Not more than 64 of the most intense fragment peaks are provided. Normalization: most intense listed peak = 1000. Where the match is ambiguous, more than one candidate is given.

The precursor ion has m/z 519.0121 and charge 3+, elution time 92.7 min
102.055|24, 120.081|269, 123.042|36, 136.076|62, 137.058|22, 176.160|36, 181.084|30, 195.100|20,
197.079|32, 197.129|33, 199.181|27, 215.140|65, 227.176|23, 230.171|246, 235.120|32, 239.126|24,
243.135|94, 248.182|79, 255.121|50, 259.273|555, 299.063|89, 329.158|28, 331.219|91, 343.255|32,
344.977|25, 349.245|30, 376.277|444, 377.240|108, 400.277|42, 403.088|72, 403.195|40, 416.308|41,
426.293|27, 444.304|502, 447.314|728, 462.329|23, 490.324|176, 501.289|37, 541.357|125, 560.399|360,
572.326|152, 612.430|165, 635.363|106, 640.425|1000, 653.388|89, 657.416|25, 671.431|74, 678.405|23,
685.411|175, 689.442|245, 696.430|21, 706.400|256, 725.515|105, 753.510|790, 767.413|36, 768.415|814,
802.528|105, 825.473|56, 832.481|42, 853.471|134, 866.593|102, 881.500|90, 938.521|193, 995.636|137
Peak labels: y1 (376.277), y2 (447.314), y3 (560.399), y4 (689.442), y5 (802.528), b1 (331.219), b2 (444.304), b3 (541.357), b4 (640.425), b5 (753.510), b6 (866.593), b7 (995.636), y4-H2O (671.431), b2-H2O (426.293), a2 (416.308), a4 (612.430), a5 (725.515), internal-PV (197.129), internal-IL-CO (199.181), internal-LE-CO (215.140), internal-IL (227.176), internal-LE (243.135), immonium E (102.055), tag ion (230.171)
Sequence: [TMT6plex]-TIPVILEIAK[TMT6plex] (almost certain)
Error: -1.1 ppm | Intensity explained: 57% | Backbone bonds with an ion: 9 of 9 | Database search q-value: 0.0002 | Species: Bacillus subtilis | Observed mass: 1554.014 Da | Stretches of unproven order: none

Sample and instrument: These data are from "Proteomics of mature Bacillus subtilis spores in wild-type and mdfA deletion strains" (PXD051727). Sample source (organism): Bacillus subtilis PY79. Proteolysis: trypsin. The measurements were made on Orbitrap Fusion.